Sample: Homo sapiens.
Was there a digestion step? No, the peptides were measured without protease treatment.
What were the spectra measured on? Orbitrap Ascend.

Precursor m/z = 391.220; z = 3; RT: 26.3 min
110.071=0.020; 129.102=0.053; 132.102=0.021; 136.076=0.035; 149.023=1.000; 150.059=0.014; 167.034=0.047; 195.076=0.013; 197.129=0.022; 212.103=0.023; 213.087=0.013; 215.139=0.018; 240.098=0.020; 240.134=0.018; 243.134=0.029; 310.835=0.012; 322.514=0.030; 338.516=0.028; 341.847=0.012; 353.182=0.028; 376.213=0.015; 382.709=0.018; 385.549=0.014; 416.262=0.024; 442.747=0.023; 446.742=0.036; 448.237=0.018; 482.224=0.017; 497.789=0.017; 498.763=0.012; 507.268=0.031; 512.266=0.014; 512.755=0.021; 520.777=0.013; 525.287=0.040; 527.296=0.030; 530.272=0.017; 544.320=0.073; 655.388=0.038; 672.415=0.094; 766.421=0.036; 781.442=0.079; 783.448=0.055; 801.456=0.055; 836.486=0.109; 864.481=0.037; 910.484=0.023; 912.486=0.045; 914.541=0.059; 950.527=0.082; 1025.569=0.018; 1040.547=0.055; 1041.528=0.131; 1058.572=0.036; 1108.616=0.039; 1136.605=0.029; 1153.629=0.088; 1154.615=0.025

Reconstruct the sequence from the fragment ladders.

The precursor's neutral mass is 1170.638 Da, given m/z 391.220 and charge 3+.

In the y series, reading runs from the C-terminus and begins at water plus a proton (19.018):
y1 132.102: +113.084 = L/I
y3 416.262: +284.160 = perhaps Q + R (order unknown)
y4 544.320: +128.058 = Q
y5 672.415: +128.095 = K
y6 801.456: +129.041 = E
y7 914.541: +113.085 = L/I
Intact peptide (MH+) less the final y ion: 257.10 = perhaps A + W, or E + Q (order unknown)

b series from the N-terminal end, starting value H+ (1.007):
b ion 912.486: +911.479 = a stretch that the mass alone does not identify
b ion 1040.547: +128.061 = Q
Step from the last b ion to MH+ less water: 113.09 = L/I

The complement of y 416.262 lies 156.10 from b 912.486: R

Together the steps give (257.10 Da)LEKQRQL, with each open stretch written as its mass. Any L could be I.

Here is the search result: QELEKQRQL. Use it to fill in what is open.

QE weighs 257.101, for the gap of 257.10.
Total: 1170.636 Da calculated, 1170.638 Da from the precursor.

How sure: 99%
Ions assigned: y1 = 132.102; b2-H2O = 240.098; y2-NH3 = 243.134; b3-H2O = 353.182; y3 = 416.262; b7-NH3^2 = 448.237; b4-H2O = 482.224; b8-NH3^2 = 512.266; b8^2 = 520.777; y4-NH3 = 527.296; y4 = 544.320; y5-NH3 = 655.388; y5 = 672.415; y6-H2O = 783.448; y6 = 801.456; b7 = 912.486; y7 = 914.541; y8-H2O = 1025.569; b8 = 1040.547